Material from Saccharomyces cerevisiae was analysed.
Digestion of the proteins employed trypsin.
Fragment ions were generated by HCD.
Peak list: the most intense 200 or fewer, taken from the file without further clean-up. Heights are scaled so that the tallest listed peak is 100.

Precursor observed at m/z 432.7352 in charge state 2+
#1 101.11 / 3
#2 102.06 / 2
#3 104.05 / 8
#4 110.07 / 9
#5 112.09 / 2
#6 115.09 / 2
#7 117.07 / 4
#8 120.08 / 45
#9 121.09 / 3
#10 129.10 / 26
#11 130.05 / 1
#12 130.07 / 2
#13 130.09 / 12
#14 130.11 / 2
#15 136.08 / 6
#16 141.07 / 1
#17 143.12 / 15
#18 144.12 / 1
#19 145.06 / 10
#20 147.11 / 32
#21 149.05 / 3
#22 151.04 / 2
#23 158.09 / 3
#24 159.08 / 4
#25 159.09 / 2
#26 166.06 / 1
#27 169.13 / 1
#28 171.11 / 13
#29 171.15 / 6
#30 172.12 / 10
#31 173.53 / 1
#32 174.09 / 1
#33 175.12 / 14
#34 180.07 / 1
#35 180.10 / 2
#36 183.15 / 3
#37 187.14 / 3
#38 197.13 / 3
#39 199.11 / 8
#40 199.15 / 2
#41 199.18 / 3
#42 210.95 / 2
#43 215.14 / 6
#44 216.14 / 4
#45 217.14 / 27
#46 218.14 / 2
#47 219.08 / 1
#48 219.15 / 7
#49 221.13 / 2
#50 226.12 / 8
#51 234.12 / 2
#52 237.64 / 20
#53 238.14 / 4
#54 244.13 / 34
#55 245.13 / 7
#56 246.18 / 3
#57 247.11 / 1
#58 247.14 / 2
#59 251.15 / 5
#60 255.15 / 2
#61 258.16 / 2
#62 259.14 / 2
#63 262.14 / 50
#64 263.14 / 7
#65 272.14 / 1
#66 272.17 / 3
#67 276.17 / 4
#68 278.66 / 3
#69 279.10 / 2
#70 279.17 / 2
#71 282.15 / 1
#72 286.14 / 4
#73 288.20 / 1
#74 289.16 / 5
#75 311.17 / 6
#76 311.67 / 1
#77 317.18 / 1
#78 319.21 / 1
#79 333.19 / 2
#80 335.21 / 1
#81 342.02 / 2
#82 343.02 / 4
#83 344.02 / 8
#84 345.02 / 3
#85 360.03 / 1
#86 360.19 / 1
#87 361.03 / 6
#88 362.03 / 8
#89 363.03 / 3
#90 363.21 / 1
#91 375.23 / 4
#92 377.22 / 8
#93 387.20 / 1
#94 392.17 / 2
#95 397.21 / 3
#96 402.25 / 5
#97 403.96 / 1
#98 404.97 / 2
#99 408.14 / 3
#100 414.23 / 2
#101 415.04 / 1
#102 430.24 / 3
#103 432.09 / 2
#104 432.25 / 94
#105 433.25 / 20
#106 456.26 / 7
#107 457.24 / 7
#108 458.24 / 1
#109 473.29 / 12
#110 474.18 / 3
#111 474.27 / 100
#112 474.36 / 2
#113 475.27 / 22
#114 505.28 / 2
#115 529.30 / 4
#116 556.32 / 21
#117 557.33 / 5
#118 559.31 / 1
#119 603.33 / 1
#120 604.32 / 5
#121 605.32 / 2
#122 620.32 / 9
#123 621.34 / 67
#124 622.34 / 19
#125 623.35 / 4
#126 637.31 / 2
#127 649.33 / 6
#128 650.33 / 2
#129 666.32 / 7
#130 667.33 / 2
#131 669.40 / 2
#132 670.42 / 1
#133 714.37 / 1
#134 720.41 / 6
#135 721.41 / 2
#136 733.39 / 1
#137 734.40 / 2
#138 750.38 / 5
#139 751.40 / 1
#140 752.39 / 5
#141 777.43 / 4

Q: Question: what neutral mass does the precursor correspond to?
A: Multiplying (m/z − 1.00728) by 2 gives a neutral mass of 863.456 Da.

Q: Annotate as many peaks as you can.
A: 175.12 y1 +R, 276.17 y2 +T, 377.22 y3 +T, 474.27 y4 +P, 237.64 y4++, 621.34 y5 +F, 311.17 y5++, 720.41 y6 +V, 777.43 y7 +G, 145.06 b2 +SG, 244.13 b3 +V, 158.09 y1-NH3, 258.16 y2-H2O, 259.14 y2-NH3, 360.19 y3-NH3, 456.26 y4-H2O, 457.24 y4-NH3, 603.33 y5-H2O, 604.32 y5-NH3, 226.12 b3-H2O, 117.07 a2, 216.14 a3, 171.11 PT-CO internal, 199.11 PT internal, 219.15 VF-CO internal, 245.13 FP internal, 247.14 VF internal, 112.09 imm R-NH3, 120.08 imm F, 121.09 imm F isotope, 238.14 y4++ isotope, 311.67 y5++ isotope, 458.24 y4-NH3 isotope, 475.27 y4 isotope, 605.32 y5-NH3 isotope, 622.34 y5 isotope, 623.35 y5 2nd isotope, 721.41 y6 isotope

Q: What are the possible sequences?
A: {"SGVFPTTR": 0.99}

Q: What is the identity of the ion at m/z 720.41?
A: The signal at m/z 720.41 corresponds to y6, namely the last 6 residues (VFPTTR), charge 1+.

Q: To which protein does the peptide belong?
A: Small ribosomal subunit protein mS26 (PET123, P17558), residues 12 to 19.